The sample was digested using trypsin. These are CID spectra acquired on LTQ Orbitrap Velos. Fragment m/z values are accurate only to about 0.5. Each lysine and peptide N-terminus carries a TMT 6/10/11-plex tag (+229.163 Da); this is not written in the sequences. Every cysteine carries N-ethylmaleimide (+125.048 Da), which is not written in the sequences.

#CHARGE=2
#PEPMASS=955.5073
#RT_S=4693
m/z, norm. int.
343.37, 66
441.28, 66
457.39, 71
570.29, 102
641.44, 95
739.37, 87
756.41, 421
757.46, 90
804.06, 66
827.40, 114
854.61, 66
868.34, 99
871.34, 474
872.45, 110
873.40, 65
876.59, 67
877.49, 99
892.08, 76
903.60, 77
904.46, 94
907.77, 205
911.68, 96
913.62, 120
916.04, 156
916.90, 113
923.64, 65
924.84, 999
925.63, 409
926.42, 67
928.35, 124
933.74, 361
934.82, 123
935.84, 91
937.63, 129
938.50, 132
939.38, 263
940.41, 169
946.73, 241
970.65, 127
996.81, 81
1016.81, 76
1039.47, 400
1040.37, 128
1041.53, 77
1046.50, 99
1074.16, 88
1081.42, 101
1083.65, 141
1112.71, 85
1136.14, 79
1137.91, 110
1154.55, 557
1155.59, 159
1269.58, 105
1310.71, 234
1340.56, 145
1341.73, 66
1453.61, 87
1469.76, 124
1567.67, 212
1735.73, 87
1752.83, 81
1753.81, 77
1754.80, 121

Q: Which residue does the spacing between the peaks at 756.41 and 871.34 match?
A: The gap amounts to 114.93; the matching residue is aspartate (D) at residue mass 115.03.

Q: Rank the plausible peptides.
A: INLADDVLAWEHER
Confidence: 99%
Lower-ranked matches: n/a

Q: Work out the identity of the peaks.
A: 441.28 (y3); 827.40 (y6); 940.41 (y7); 1039.47 (y8); 1154.55 (y9); 1269.58 (y10); 1340.56 (y11); 1453.61 (y12); 1567.67 (y13); 343.37 (b1); 457.39 (b2); 641.44 (b4); 756.41 (b5); 871.34 (b6); 1083.65 (b8); 1469.76 (b11); 804.06 (b12^2); 1735.73 (b13); 739.37 (b5-NH3); 570.29 (b3 or y4); 946.73 (precursor-H2O^2); 757.46 (b5 M+1); 872.45 (b6 M+1); 1040.37 (y8 M+1); 1155.59 (y9 M+1); 1341.73 (y11 M+1)

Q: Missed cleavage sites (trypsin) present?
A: Zero missed sites.

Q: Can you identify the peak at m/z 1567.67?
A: The peak at m/z 1567.67 is the ion y13, which here means the last 13 residues (NLADDVLAWEHER), charge 1+.

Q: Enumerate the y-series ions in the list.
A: y3, y6, y7, y8, y9, y10, y11, y12 and y13.